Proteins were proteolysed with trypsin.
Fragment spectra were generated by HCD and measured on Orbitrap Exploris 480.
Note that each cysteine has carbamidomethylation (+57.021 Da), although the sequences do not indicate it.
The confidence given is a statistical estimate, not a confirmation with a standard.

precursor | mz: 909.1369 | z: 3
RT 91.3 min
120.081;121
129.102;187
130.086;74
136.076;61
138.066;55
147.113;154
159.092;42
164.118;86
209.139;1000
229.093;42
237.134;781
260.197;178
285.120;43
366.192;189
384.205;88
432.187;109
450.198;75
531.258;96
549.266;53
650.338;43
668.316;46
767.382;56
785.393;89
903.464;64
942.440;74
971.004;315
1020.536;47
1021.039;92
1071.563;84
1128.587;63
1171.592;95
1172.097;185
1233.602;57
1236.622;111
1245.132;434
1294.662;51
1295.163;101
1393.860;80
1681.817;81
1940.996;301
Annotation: [(147.113, "y1"), (260.197, "y2"), (650.338, "y6"), (942.440, "y8"), (1940.996, "y17"), (971.004, "y17++"), (1020.536, "y18++"), (1171.592, "y21++"), (1245.132, "y22++"), (1294.662, "y23++"), (237.134, "b2"), (384.205, "b3"), (785.393, "b7"), (1233.602, "b22++"), (129.102, "y1-H2O"), (130.086, "y1-NH3"), (1236.622, "y22-NH3++"), (366.192, "b3-H2O"), (668.316, "b6-H2O"), (767.382, "b7-H2O"), (209.139, "a2"), (903.464, "prec-NH3+++"), (450.198, "internal-FSNT"), (120.081, "F immonium"), (136.076, "Y immonium"), (1021.039, "y18++ M+1"), (1172.097, "y21++ M+1"), (1295.163, "y23++ M+1")]
Top hit: HVFSNTVPAYLLIRGDYESSSELK
Match confidence: 90%
Close rivals: -
Elemental formula: C123H189N31O39
Share of listed intensity explained: 86%
Stretches of unproven order: S4-T6, P8-D16, Y17-E18, S19-E22